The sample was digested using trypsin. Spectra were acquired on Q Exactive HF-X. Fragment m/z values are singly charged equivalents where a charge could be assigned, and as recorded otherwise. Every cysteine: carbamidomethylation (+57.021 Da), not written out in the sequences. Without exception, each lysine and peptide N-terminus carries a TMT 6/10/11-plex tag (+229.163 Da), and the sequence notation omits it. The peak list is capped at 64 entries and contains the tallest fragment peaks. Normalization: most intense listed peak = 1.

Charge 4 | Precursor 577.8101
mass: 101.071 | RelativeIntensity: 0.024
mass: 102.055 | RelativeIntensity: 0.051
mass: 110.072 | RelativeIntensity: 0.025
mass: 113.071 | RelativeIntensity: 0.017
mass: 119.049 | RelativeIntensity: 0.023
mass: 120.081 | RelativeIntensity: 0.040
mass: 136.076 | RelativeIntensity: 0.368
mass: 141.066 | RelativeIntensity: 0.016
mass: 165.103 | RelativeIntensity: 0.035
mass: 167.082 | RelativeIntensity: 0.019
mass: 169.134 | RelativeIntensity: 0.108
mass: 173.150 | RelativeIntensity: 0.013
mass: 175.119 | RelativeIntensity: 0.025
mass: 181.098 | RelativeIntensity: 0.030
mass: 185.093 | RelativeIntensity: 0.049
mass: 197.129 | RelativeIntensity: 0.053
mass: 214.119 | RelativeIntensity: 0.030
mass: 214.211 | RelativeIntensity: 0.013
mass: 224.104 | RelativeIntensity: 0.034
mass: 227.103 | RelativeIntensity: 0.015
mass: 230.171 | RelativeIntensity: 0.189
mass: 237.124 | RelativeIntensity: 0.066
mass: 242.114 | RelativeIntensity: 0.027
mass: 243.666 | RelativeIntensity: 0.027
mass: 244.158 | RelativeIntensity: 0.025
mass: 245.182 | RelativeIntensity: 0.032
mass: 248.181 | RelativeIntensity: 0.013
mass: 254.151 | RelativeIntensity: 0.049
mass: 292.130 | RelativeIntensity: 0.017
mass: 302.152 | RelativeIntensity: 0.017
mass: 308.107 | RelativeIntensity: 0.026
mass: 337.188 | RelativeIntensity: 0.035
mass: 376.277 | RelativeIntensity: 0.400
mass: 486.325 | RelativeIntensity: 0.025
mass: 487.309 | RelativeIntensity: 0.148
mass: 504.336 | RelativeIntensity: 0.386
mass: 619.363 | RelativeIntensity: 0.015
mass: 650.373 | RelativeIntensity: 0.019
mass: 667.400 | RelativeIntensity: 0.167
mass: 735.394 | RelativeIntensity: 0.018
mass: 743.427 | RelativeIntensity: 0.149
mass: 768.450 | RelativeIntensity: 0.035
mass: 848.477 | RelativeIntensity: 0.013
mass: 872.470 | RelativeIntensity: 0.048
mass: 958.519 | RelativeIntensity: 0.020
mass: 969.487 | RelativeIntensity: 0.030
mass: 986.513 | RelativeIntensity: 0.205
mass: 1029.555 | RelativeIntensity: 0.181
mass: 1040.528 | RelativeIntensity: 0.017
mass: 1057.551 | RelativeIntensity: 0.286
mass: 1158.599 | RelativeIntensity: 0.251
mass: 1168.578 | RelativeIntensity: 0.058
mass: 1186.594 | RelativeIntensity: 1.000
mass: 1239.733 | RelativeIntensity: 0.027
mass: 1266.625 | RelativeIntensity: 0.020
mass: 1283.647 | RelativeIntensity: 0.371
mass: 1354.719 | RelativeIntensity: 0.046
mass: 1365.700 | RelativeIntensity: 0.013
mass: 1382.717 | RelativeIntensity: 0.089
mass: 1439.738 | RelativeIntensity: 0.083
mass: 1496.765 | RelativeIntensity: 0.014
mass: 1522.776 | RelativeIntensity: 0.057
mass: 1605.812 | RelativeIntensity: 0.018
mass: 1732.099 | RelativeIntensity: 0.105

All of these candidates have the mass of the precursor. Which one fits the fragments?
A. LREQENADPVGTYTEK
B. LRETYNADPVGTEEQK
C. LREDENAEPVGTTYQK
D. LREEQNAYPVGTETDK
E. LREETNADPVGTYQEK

LREDENAEPVGTTYQK (C).

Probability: 0.99
Explained peaks: Q immonium = 101.071, E immonium = 102.055, Y immonium = 136.076, int. PV-28 = 169.134, int. PV = 197.129, int. EP = 227.103, intact tag = 230.171, y2-17^2 = 244.158, int. PVG = 254.151, int. YQ = 292.130, y1 = 376.277, y2-18 = 486.325, y2-17 = 487.309, y2 = 504.336, y3-17 = 650.373, y3 = 667.400, b4 = 743.427, y4 = 768.450, b5 = 872.470, a6 = 958.519, b6-17 = 969.487, b6 = 986.513, a7 = 1029.555, b7-17 = 1040.528, b7 = 1057.551, a8 = 1158.599, b8-18 = 1168.578, b8 = 1186.594, b9-17 = 1266.625, b9 = 1283.647, a10 = 1354.719, b10-17 = 1365.700, b10 = 1382.717, b11 = 1439.738, b12-18 = 1522.776